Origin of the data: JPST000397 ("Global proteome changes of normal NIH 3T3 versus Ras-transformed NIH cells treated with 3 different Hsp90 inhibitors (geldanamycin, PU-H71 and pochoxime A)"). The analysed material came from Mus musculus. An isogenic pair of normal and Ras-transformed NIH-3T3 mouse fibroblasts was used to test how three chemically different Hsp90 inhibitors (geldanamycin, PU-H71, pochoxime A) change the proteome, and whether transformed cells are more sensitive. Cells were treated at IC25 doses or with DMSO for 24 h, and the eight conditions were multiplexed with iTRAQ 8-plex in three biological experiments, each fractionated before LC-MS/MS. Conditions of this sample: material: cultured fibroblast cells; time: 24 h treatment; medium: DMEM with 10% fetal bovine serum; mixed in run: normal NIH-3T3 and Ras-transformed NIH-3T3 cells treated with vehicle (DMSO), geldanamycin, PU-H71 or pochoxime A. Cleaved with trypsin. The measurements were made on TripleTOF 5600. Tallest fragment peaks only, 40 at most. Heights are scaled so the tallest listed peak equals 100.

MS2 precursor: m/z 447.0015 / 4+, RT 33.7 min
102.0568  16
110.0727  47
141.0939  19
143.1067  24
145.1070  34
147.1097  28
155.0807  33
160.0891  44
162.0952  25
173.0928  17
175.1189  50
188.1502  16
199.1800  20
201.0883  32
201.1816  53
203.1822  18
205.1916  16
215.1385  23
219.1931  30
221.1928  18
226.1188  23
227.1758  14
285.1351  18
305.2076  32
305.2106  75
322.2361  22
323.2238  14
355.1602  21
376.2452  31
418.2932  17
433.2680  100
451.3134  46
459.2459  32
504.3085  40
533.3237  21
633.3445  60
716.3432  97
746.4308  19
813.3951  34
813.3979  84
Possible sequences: {"[iTRAQ8plex]-QAELLLPGAEFHR": "99%"}
Modified residues: an iTRAQ 8-plex tag on the N-terminus; Theoretical neutral mass: 1783.9888 Da; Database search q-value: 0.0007; Measured neutral mass: 1783.977 Da
Peak assignments:
| m/z | ion |
|---|---|
| 433.2680 | b1 |
| 716.3432 | y6 |
| 813.3979 | y7 |
| 305.2106 | whole tag |
| 633.3445 | b3 |
| 175.1189 | y1 |
| 110.0727 | Imm-H |
| 504.3085 | b2 |
| 459.2459 | y3 |
| 226.1188 | int PGA |
| 355.1602 | int PGAE |
| 746.4308 | b4 |